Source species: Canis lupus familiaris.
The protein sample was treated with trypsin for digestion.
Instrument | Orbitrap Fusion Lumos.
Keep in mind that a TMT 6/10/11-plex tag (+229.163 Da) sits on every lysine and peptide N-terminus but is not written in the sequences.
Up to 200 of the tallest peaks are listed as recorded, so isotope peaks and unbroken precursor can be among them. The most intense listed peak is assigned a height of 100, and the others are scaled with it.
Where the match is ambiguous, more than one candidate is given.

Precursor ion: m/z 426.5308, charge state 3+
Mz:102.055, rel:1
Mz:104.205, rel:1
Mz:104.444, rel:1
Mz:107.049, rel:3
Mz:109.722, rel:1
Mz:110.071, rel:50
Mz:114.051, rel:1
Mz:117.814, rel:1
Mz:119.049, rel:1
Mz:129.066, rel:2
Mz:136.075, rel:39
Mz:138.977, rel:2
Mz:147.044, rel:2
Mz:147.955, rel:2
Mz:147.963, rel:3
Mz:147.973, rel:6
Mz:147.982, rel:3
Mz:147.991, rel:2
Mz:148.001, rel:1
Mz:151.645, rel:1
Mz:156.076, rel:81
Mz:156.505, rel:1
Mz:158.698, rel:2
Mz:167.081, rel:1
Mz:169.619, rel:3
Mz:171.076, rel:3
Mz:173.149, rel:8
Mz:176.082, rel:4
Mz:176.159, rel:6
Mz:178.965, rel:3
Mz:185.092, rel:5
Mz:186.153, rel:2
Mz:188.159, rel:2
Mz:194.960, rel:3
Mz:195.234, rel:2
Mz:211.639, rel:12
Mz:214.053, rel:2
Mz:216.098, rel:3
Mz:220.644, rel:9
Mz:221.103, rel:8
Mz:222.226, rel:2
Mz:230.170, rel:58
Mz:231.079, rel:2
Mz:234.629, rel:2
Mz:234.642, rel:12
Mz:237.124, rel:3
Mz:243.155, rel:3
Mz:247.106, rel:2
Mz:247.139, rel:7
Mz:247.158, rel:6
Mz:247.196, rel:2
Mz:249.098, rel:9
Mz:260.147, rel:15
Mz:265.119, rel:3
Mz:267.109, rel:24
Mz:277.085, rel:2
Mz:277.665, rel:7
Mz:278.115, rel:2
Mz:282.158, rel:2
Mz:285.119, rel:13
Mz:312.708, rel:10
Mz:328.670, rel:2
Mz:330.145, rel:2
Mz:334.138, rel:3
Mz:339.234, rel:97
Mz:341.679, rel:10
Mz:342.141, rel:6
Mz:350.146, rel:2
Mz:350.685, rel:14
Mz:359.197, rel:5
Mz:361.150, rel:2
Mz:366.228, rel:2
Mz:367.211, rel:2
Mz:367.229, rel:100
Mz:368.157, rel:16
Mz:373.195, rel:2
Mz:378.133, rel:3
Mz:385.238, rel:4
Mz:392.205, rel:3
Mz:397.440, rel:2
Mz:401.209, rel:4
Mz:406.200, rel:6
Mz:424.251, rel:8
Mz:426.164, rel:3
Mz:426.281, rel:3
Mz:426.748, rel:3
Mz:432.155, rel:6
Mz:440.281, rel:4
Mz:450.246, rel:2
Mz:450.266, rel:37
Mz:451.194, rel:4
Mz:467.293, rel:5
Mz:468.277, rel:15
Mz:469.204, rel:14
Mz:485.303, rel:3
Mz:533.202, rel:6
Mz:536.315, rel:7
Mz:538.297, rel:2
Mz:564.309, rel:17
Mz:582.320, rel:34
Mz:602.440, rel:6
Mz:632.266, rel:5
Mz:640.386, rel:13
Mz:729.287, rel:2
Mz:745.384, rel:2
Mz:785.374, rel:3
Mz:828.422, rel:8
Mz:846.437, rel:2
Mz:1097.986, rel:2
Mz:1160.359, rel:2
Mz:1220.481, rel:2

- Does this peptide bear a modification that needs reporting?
  Yes, record oxidation on M6.

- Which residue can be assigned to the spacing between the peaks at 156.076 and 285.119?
  Between the peaks lies a gap of 129.043, matching glutamate (E), for which the residue mass is 129.043.

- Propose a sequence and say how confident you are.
    HTNYTM[+15.9949]EH (prob. 99%)

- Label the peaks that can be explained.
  [(156.076, "y1"), (285.119, "y2"), (432.155, "y3"), (533.202, "y4"), (367.229, "b1"), (468.277, "b2"), (234.642, "b2²⁺"), (582.320, "b3"), (745.384, "b4"), (373.195, "b4²⁺"), (846.437, "b5"), (267.109, "y2-H2O"), (368.157, "y3-CH4SO"), (469.204, "y4-CH4SO"), (632.266, "y5-CH4SO"), (450.266, "b2-H2O"), (564.309, "b3-H2O"), (828.422, "b5-H2O"), (339.234, "a1"), (440.281, "a2"), (216.098, "internal TN"), (237.124, "internal YT-CO"), (247.106, "internal YT-H2O"), (265.119, "internal YT"), (277.085, "internal M[+15.9949]E"), (278.115, "internal NY"), (378.133, "internal TM[+15.9949]E"), (102.055, "imm(E)"), (110.071, "imm(H)"), (136.075, "imm(Y)"), (230.170, "intact tag")]

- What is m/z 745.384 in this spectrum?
  The ion b4 gives the peak at m/z 745.384; it corresponds to the first 4 residues (HTNY), charge 1+.

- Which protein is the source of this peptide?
  Actinin alpha 4 (ACTN4, A0A8C0N6D7), residues 724 to 731; the same sequence is also encoded elsewhere (other genes: 2).